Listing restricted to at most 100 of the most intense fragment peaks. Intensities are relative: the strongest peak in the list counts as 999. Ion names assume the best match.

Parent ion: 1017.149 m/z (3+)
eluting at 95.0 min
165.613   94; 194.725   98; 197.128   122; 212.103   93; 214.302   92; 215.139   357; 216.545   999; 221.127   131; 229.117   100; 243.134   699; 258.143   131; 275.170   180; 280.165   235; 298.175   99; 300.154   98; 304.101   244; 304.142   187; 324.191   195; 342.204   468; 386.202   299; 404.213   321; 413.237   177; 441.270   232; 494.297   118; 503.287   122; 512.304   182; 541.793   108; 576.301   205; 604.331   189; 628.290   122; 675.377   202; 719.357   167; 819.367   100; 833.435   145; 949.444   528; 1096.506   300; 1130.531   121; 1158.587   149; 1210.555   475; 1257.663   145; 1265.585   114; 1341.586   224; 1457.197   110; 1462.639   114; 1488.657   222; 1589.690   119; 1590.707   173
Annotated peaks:
ion	m/z
y(2)	275.170
y(3)	404.213
y(4)	503.287
y(5)	604.331
y(6)	719.357
y(8)	949.444
y(9)	1096.506
y(10)	1210.555
y(11)	1341.586
y(12)	1488.657
y(13)	1589.690
b(2)	243.134
b(3)	342.204
b(4)	441.270
b(5)	512.304
b(6)	675.377
b(8)	833.435
y(2)-NH3	258.143
y(3)-H2O	386.202
b(3)-H2O	324.191
b(5)-H2O	494.297
a(2)	215.139
int PV	197.128
int VE	229.117
int PVT-H2O	280.165
int PVT	298.175
Potential peptides:
1. ELVVAYGTTENSPVTFMNFTEDTVEQK 0.99
Modified residues: none
Chemical formula: C134H205N31O48S
Explained intensity: 64%
Bonds covered: 17 of 26
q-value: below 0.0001
Observed mass: 3048.425 Da
Order not fixed by the main ion series: E1-L2, G7-T8, T9-V14, T20-E21, Q26-K27

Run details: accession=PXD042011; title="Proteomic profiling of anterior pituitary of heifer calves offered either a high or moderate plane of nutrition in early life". The biological material was derived from Bos taurus. enzyme=trypsin. Spectra were acquired by HCD fragmentation; the instrument was Q Exactive HF.